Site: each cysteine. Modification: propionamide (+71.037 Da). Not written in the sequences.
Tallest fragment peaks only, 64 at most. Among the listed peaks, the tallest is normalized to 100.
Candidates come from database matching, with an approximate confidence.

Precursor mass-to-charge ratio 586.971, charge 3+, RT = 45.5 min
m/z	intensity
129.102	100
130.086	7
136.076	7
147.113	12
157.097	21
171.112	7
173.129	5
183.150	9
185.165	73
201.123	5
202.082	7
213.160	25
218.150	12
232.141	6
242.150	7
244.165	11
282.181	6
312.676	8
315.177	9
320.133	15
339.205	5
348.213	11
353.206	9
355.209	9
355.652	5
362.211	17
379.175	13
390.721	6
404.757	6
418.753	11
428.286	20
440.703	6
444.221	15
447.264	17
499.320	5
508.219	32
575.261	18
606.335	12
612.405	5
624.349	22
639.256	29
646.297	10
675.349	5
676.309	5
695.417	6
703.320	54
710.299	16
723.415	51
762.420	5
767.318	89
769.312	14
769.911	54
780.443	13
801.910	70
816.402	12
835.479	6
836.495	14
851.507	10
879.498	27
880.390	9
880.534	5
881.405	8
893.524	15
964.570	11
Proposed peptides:
  GVPTRPATVLGAMEM(+15.99)GR, probability 99%
Cleavages seen: 9 of 16 | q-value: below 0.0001 | Precursor neutral mass: 1757.891 Da | Order taken from the database: G1-V2, P3-T8, G16-R17
Annotated peaks: 129.102 = a_2 | 157.097 = b_2 | 171.112 = LG internal | 173.129 = TV-CO internal | 185.165 = VL-CO internal | 201.123 = TV internal | 213.160 = VL internal | 232.141 = y_2 | 242.150 = LGA internal | 315.177 = y_3-CH4SO | 320.133 = y_5++ | 355.209 = PTR internal | 355.652 = y_6++ | 379.175 = y_3 | 390.721 = b_8++ | 440.703 = y_8++ | 444.221 = y_4-CH4SO | 508.219 = y_4 | 575.261 = y_5-CH4SO | 624.349 = PTRPAT internal | 639.256 = y_5 | 646.297 = y_6-CH4SO | 703.320 = y_7-CH4SO | 710.299 = y_6 | 762.420 = b_8-H2O | 767.318 = y_7 | 769.911 = y_15-CH4SO++ | 780.443 = b_8 | 801.910 = y_15++ | 816.402 = y_8-CH4SO | 851.507 = a_9 | 879.498 = b_9

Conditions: Taxonomy: Bos taurus. Recorded for this sample: strain: German Holstein; material: kidney cortex and medulla; medium: total mixed ration, 15% crude protein. Proteolytic enzyme: trypsin. The data come from Q Exactive HF.